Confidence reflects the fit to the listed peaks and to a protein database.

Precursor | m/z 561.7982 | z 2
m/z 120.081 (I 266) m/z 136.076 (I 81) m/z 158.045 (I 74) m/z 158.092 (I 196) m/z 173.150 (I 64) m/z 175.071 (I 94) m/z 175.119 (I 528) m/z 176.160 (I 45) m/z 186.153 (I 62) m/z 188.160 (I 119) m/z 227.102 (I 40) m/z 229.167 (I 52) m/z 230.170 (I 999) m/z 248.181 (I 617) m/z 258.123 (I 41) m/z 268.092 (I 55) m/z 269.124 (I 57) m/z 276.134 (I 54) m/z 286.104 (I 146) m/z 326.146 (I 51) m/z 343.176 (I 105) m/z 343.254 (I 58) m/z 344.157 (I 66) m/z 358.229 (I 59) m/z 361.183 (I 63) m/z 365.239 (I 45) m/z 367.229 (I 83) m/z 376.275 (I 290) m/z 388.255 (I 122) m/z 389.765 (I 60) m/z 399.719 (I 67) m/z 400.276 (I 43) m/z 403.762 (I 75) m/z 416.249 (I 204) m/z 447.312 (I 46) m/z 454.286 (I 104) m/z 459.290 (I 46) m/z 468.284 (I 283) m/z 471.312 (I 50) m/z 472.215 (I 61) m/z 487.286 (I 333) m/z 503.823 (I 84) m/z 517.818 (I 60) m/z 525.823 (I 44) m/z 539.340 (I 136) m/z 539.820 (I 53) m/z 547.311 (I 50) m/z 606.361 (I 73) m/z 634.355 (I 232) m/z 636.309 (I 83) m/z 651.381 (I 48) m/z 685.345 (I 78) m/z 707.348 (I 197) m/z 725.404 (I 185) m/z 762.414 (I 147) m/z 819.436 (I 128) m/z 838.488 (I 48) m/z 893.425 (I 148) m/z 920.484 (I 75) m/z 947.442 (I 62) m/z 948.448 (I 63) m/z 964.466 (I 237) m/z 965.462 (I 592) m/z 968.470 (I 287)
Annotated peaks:
* 175.119 = y1 +R
* 361.183 = y3 +GE
* 636.309 = y5 +FQ
* 707.348 = y6 +A
* 416.249 = b1 +[TMT6plex]-W
* 487.286 = b2 +A
* 634.355 = b3 +F
* 762.414 = b4 +Q
* 819.436 = b5 +G
* 158.092 = y1-NH3
* 343.176 = y3-H2O
* 344.157 = y3-NH3
* 472.215 = y4-NH3
* 388.255 = a1
* 459.290 = a2
* 606.361 = a3
* 120.081 = imm. F
* 230.170 = tag ion
ID: [TMT6plex]-WAFQGER (very strong, 99%)
Modified residues: a TMT 6/10/11-plex tag on the N-terminus; Molecular formula: C49[13C]4H76N13[15N]O13; Calculated monoisotopic mass: 1121.5821 Da; Precursor error: -0.2 ppm; Intensity explained: 43%; Backbone bonds with an ion: 6 of 6; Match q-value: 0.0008; Protein match: Mevalonate kinase (MVK, Q03426); Location: 188-194; Protein's organism: Homo sapiens; Neutral mass: 1121.582 Da

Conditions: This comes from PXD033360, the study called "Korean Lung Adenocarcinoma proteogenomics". The origin of the sample is Homo sapiens. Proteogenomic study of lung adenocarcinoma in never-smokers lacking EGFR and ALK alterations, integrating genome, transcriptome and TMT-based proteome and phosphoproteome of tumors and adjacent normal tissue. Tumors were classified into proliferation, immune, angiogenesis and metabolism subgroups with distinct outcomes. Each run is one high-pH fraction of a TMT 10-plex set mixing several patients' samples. Protein cleavage by trypsin. The measurements used Q Exactive as the mass spectrometer and HCD for fragmentation.